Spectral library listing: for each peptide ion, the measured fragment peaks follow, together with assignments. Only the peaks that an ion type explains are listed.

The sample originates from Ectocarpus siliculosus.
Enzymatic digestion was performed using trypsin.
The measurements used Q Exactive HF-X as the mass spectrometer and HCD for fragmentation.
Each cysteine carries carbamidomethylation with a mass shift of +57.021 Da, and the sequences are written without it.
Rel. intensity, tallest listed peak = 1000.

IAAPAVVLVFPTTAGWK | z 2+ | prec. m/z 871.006
120.081 [103] "immonium F"
129.103 [66] "y1-H2O"
141.102 [154] "int. AP-CO"
147.113 [49] "y1"
157.134 [116] "a2"
159.092 [55] "immonium W"
169.097 [662] "int. AP"
173.092 [44] "int. TA"
185.129 [456] "b2"
185.165 [65] "int. VL-CO"
213.160 [65] "int. VL"
240.135 [189] "int. AAP"
256.165 [153] "b3"
268.166 [845] "int. PAV"
311.171 [130] "int. AAPA"
312.230 [85] "int. VVL"
333.192 [55] "y2"
339.202 [172] "int. APAV"
353.216 [72] "b4"
367.234 [558] "int. PAVV"
371.193 [42] "int. PTTA"
390.215 [131] "y3"
461.254 [90] "y4"
480.318 [439] "int. PAVVL"
495.329 [76] "a6"
523.323 [233] "b6"
562.298 [104] "y5"
579.386 [222] "int. PAVVLV"
622.393 [194] "b7"
735.473 [64] "b8"
743.420 [58] "y14²⁺"
760.398 [919] "y7"
889.456 [44] "y8-H2O"
907.467 [1000] "y8"
1006.536 [707] "y9"
1119.621 [811] "y10"
1218.688 [709] "y11"
1317.758 [209] "y12"
1388.794 [92] "y13"
1485.857 [126] "y14"
Certainty: 0.99

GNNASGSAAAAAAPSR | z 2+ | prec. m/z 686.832
131.082 [176] "int. AS-CO"
143.082 [221] "int. AA"
158.092 [101] "y1-NH3"
159.077 [205] "int. AS"
172.071 [298] "b2"
175.119 [184] "y1"
186.088 [145] "int. NA"
258.121 [95] "a3"
269.088 [194] "b3-NH3"
286.115 [369] "b3"
329.155 [122] "a4"
340.126 [130] "b4-NH3"
342.177 [91] "y3-NH3"
357.152 [236] "b4"
359.204 [522] "y3"
427.159 [83] "b5-NH3"
430.242 [317] "y4"
444.184 [58] "b5"
501.278 [277] "y5"
572.315 [422] "y6"
643.353 [424] "y7"
714.392 [539] "y8"
785.429 [324] "y9"
872.461 [250] "y10"
929.481 [674] "y11"
998.501 [53] "y12-H2O"
1016.514 [1000] "y12"
1087.554 [216] "y13"
Certainty: 0.99

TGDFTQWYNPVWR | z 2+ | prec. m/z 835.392
120.081 [985] "immonium F"
136.076 [637] "immonium Y"
175.119 [1000] "y1"
274.102 [618] "b3"
361.199 [253] "y2"
557.322 [611] "y4"
671.364 [378] "y5"
1020.508 [774] "y7"
1148.567 [430] "y8"
1249.612 [245] "y9"
Certainty: 0.99

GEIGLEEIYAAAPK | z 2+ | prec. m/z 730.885
102.055 [237] "immonium E"
129.102 [565] "y1-H2O"
130.087 [167] "y1-NH3"
136.076 [731] "immonium Y"
147.113 [314] "y1"
159.077 [523] "a2"
187.071 [1000] "b2"
244.166 [670] "y2"
300.157 [314] "b3"
315.203 [282] "y3"
357.177 [385] "b4"
386.243 [154] "y4"
457.280 [178] "y5"
620.341 [294] "y6"
733.428 [181] "y7"
862.466 [359] "y8"
991.509 [555] "y9"
1161.611 [489] "y11"
Certainty: 0.99

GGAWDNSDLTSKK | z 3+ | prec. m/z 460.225
115.050 [204] "b2"
129.102 [710] "y1-H2O"
130.087 [176] "y1-NH3"
147.113 [368] "y1"
158.094 [118] "a3"
159.091 [1000] "immonium W"
186.087 [175] "b3"
362.241 [134] "y3"
463.287 [231] "y4"
504.253 [239] "y9²⁺"
576.378 [111] "y5"
588.780 [171] "y10-NH3²⁺"
597.295 [210] "y10²⁺"
778.429 [122] "y7"
892.473 [102] "y8"
1007.491 [161] "y9"
Certainty: 0.99

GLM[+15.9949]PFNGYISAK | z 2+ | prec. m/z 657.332
120.081 [305] "immonium F"
129.103 [275] "y1-H2O"
130.087 [101] "y1-NH3"
136.076 [238] "immonium Y"
143.118 [490] "a2"
147.113 [248] "y1"
171.113 [1000] "b2"
201.123 [56] "y2-NH3"
217.134 [82] "int. PF-CO"
218.151 [109] "y2"
245.096 [50] "int. M[+15.9949]P"
245.129 [45] "int. PF"
254.150 [265] "b3-CH4SO"
300.140 [89] "b3-H2O"
305.182 [270] "y3"
318.148 [509] "b3"
335.135 [61] "int. NGY"
359.172 [110] "int. PFN"
418.267 [173] "y4"
498.761 [124] "y9²⁺"
540.280 [191] "y10-CH4SO²⁺"
572.283 [100] "y10²⁺"
579.256 [122] "int. PFNGY"
625.331 [128] "precursor-CH4SO²⁺"
638.351 [130] "y6"
692.339 [84] "int. PFNGYI"
752.394 [178] "y7"
899.462 [83] "y8"
996.516 [965] "y9"
Certainty: 0.99